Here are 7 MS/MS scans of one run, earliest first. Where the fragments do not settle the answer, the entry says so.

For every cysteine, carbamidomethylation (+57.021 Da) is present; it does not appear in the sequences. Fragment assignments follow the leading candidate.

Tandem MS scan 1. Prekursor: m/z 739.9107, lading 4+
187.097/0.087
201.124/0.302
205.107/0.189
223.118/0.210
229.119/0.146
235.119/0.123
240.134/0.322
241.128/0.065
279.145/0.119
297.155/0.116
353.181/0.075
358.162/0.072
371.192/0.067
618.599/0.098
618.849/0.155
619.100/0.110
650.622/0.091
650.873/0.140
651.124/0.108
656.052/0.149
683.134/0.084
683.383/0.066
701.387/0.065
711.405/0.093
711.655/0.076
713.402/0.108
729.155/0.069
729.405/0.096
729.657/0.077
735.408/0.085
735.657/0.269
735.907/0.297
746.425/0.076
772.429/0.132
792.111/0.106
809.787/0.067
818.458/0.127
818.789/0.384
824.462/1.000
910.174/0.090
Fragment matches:
| m/z | ion |
|---|---|
| 656.052 | y17^3 |
| 713.402 | y19^3 +GD |
| 746.425 | y20^3 +V |
| 792.111 | y21^3 +H |
| 824.462 | y22^3 +P |
| 650.622 | y23^4 +K |
| 910.174 | y24^3 +E |
| 229.119 | b2 +DI |
| 358.162 | b3 +E |
| 235.119 | b4-17^2 |
| 201.124 | a2 |
| 735.408 | prec-18^4 |
| 735.657 | prec-17^4 |
| 650.873 | y23^4 13C |
| 651.124 | y23^4 13C2 |
| 735.907 | prec-17^4 13C |
Leading candidate: DIEKPHVGDSASVHRIRITLTSRNVR
Confidence: fairly confident
Other contenders: none found
Bonds covered: 7 of 25

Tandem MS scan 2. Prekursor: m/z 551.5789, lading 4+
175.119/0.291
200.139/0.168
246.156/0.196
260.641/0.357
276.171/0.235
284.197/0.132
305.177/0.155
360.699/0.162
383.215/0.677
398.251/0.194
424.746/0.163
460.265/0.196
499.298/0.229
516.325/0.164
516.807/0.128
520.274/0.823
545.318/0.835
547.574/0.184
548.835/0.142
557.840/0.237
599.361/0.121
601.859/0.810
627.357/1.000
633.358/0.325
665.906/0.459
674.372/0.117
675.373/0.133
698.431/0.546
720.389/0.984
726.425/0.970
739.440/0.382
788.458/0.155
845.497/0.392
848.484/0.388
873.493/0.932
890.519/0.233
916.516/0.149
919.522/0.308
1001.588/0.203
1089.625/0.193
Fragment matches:
| m/z | ion |
|---|---|
| 175.119 | y1 +R |
| 246.156 | y2 +A |
| 383.215 | y3 +H |
| 520.274 | y4 +H |
| 260.641 | y4^2 |
| 633.358 | y5 +I |
| 720.389 | y6 +S |
| 360.699 | y6^2 |
| 848.484 | y7 +K |
| 424.746 | y7^2 |
| 919.522 | y8 +A |
| 460.265 | y8^2 |
| 516.807 | y9^2 +L |
| 1089.625 | y10 +G |
| 545.318 | y10^2 |
| 601.859 | y11^2 +L |
| 665.906 | y12^2 +K |
| 739.440 | y13^2 +F |
| 398.251 | b3 +RLQ |
| 499.298 | b4 +T |
| 627.357 | b5 +Q |
| 726.425 | b6 +V |
| 873.493 | b7 +F |
| 1001.588 | b8 +K |
| 557.840 | b9^2 +L |
| 305.177 | b5-18^2 |
| 548.835 | b9-18^2 |
| 599.361 | a5 |
| 698.431 | a6 |
| 845.497 | a7 |
| 200.139 | AK internal |
| 276.171 | FK internal |
| 284.197 | LGL internal |
Leading candidate: RLQTQVFKLGLAKSIHHAR
Confidence: confident
Other contenders: none found
Bonds covered: 16 of 18

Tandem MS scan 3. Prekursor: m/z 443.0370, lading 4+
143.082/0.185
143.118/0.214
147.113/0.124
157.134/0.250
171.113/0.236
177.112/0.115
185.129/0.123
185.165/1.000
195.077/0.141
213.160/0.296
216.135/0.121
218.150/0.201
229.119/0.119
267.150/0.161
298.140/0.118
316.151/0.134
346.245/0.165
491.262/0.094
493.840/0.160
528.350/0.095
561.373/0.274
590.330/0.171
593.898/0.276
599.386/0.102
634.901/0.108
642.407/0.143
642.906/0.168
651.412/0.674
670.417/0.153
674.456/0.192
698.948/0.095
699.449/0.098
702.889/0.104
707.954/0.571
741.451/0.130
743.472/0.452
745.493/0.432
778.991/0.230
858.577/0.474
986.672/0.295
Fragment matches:
| m/z | ion |
|---|---|
| 147.113 | y1 +K |
| 218.150 | y2 +A |
| 346.245 | y3 +K |
| 561.373 | y5 +SK |
| 674.456 | y6 +L |
| 745.493 | y7 +A |
| 858.577 | y8 +L |
| 986.672 | y9 +K |
| 493.840 | y9^2 |
| 593.898 | y11^2 +SI |
| 651.412 | y12^2 +D |
| 707.954 | y13^2 +L |
| 743.472 | y14^2 +A |
| 778.991 | y15^2 +A |
| 213.160 | b2 +IV |
| 642.407 | y12-18^2 |
| 698.948 | y13-18^2 |
| 185.165 | a2 |
| 143.082 | AA internal |
| 143.118 | VA-28 internal |
| 157.134 | AL-28 internal |
| 171.113 | VA internal |
| 185.129 | AL internal |
| 216.135 | SK internal |
| 229.119 | LD internal |
| 298.140 | LDS-18 internal |
| 316.151 | LDS internal |
| 642.906 | y12-18^2 13C |
| 699.449 | y13-18^2 13C |
Leading candidate: IVAALDSIKLALSKKAK
Confidence: confident
Other contenders: none found
Bonds covered: 13 of 16

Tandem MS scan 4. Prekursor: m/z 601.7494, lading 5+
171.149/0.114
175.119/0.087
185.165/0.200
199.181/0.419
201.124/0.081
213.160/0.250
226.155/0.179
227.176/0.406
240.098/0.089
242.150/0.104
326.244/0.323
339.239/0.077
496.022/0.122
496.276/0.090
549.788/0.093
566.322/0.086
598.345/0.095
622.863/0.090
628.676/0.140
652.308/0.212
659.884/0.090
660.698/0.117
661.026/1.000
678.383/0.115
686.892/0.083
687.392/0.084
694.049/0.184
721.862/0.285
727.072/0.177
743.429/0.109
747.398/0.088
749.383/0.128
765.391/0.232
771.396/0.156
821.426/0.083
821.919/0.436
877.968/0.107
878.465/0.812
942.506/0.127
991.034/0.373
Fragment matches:
| m/z | ion |
|---|---|
| 747.398 | y7 |
| 566.322 | y11^2 |
| 622.863 | y12^2 +L |
| 686.892 | y13^2 +Q |
| 743.429 | y14^2 +L |
| 678.383 | y13-17^2 |
| 240.098 | b2-17 |
| 598.345 | prec-17^5 |
| 687.392 | y13^2 13C |
Leading candidate: QQLAVSHEKGKVTILQLSALLKQADASK
Confidence: tentative
Other contenders: none found

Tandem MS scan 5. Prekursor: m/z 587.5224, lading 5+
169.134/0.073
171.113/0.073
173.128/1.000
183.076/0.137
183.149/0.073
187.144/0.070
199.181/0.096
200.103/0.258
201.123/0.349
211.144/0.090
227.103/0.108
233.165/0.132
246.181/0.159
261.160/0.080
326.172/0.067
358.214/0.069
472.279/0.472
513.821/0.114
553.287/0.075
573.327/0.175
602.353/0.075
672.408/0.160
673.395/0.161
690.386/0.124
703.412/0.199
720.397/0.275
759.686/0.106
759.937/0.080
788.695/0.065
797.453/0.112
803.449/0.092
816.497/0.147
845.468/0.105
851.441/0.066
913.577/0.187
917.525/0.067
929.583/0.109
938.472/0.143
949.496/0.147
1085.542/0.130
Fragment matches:
| m/z | ion |
|---|---|
| 246.181 | y2 +VK |
| 472.279 | y4 +PE |
| 573.327 | y5 +T |
| 720.397 | y6 +F |
| 851.441 | y7 +M |
| 938.472 | y8 +S |
| 1085.542 | y9 +F |
| 845.468 | y23^3 |
| 201.123 | b2 +TV |
| 173.128 | a2 |
| 171.113 | VA internal |
| 200.103 | AQ internal |
| 227.103 | PE internal |
| 233.165 | LF-28 internal |
| 261.160 | LF internal |
| 326.172 | PEV internal |
Leading candidate: TVAQLDVSHAKLVSGKTLFSMFTPEVK
Confidence: fairly confident
Other contenders: none found
Bonds covered: 9 of 26

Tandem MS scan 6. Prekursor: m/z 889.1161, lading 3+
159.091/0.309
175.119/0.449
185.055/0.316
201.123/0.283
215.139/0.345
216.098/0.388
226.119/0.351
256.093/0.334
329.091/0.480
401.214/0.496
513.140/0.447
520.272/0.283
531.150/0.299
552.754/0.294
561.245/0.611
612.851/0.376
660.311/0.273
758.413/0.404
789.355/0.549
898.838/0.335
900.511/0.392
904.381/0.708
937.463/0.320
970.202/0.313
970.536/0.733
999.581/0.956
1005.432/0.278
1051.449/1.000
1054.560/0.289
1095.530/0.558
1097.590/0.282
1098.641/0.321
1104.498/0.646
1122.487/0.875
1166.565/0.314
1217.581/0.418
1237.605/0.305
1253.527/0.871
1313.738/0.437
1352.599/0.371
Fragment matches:
| m/z | ion |
|---|---|
| 175.119 | y1 +R |
| 401.214 | y3 +PE |
| 561.245 | y4 +C |
| 660.311 | y5 +V |
| 789.355 | y6 +E |
| 904.381 | y7 +D |
| 1051.449 | y8 +F |
| 1122.487 | y9 +A |
| 1253.527 | y10 +M |
| 1352.599 | y11 +V |
| 900.511 | b8 |
| 999.581 | b9 +V |
| 1098.641 | b10 +V |
| 1313.738 | b13 +GSA |
| 612.851 | b12-18^2 |
| 1237.605 | b23-17^2 |
| 201.123 | LS internal |
| 216.098 | GSA internal |
Leading candidate: LLSDRTTLVVGSAVMAFDEVCPER
Confidence: confident
Other contenders: none found
Bonds covered: 13 of 23
Apparently also in the isolation window: ITGTSQADCAVLIVAAGTGEFEAGISK, 3+, precursor 889.45. Ions: b2 215.139, y9 937.463, b10 1005.432, y11 1095.530, b11 1104.498, y12 1166.565, b12 1217.581

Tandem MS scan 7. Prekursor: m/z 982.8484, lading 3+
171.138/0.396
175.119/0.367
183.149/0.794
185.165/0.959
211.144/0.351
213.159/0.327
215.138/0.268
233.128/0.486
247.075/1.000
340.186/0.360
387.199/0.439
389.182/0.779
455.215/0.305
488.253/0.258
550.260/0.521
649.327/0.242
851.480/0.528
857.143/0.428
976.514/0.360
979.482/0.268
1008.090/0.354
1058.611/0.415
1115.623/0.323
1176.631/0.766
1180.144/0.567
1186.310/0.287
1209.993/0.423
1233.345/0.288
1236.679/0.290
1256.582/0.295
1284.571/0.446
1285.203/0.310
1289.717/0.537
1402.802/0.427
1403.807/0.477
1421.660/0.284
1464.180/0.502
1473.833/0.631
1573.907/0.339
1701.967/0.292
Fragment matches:
| m/z | ion |
|---|---|
| 175.119 | y1 +R |
| 387.199 | y3 +PD |
| 550.260 | y4 +Y |
| 649.327 | y5 +V |
| 976.514 | y8 +AQK |
| 1176.631 | y10 +SL |
| 1289.717 | y11 +L |
| 1402.802 | y12 +L |
| 1473.833 | y13 +A |
| 1115.623 | y20^2 |
| 1180.144 | y21^2 +E |
| 1236.679 | y22^2 +L |
| 1285.203 | y23^2 +P |
| 857.143 | y23^3 |
| 247.075 | b2 +MD |
| 340.186 | PLE internal |
| 455.215 | PLED internal |
| 1403.807 | y12 13C |
Leading candidate: MDMPLEDTISLQVALLSLAQKVYPDR
Confidence: confident
Other contenders: none found
Bonds covered: 14 of 25

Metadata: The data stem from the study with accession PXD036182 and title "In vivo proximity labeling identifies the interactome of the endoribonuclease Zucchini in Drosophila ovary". The sample material stems from Drosophila melanogaster. Digestion: trypsin. How were the spectra acquired? On Orbitrap Eclipse, using HCD.